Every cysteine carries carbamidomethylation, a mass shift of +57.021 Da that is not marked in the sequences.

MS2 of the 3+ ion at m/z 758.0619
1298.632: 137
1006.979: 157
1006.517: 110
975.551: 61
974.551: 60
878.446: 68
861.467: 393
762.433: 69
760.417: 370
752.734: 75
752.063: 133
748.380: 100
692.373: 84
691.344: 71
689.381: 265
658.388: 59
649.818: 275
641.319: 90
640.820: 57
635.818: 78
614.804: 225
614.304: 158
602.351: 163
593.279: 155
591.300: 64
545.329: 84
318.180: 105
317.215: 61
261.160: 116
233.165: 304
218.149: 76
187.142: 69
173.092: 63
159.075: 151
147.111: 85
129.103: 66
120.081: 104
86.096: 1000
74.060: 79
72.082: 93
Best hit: LFGSIGTHDIADALTASGVEVAK
Estimated confidence: 99%
Close rivals: none close
Error: -4.8 ppm
Matched intensity: 81%
Protein's organism: Pseudomonas taiwanensis
Identified fragments:
147.111,y(1)
74.060,y(1)++
218.149,y(2)
317.215,y(3)
545.329,y(5)
602.351,y(6)
689.381,y(7)
760.417,y(8)
861.467,y(9)
974.551,y(10)
1006.517,y(21)++
261.160,b(2)
318.180,b(3)
614.304,b(12)++
1298.632,b(13)
649.818,b(13)++
129.103,y(1)-H2O
640.820,b(13)-H2O++
233.165,a(2)
752.063,precursor-H2O+++
159.075,GT internal
173.092,TA internal
72.082,immonium V
86.096,immonium L/I
120.081,immonium F
614.804,b(12)++ isotope
975.551,y(10) isotope

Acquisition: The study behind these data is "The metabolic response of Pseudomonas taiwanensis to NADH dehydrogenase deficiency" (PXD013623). The sample is from Pseudomonas taiwanensis. Conditions of this sample: strain: VLB120; material: cells. Proteolysis: trypsin. Measurements were performed with 6550 iFunnel Q-TOF LC/MS as the instrument.